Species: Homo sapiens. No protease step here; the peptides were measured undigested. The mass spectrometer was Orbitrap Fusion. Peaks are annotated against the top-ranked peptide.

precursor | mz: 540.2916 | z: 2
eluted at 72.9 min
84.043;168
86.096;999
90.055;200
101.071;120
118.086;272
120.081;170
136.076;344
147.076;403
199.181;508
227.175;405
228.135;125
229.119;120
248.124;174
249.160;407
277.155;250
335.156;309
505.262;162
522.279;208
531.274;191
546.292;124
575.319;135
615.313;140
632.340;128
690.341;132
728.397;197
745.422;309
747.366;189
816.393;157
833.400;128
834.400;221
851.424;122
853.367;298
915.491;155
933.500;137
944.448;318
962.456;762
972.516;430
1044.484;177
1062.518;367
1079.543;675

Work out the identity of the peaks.
m/z 90.06: y1+
m/z 147.08: y2+
m/z 248.12: y3+
m/z 335.16: y4+
m/z 505.26: y6+
m/z 690.34: y8+
m/z 277.16: b2+
m/z 575.32: b5+
m/z 632.34: b6+
m/z 745.42: b7+
m/z 933.50: b9+
m/z 615.31: b6-NH3+
m/z 728.40: b7-NH3+
m/z 915.49: b9-H2O+
m/z 972.52: b10-H2O+
m/z 249.16: a2+
m/z 199.18: internal-IL-CO
m/z 227.18: internal-IL
m/z 228.14: internal-LN
m/z 86.10: imm. L/I
m/z 136.08: imm. Y

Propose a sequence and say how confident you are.
YILNAGLSTGA
Confidence: 0.99

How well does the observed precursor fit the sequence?
Calc. m/z 540.2902, error +2.6 ppm.

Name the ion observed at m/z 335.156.
That's y4+ at m/z 335.156, in other words the last 4 residues (STGA), charge 1+.

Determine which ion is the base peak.
The annotation at m/z 86.096 is imm. L/I, which stands for the immonium ion of leucine or isoleucine.

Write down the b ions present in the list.
b2, b5, b6, b7 and b9.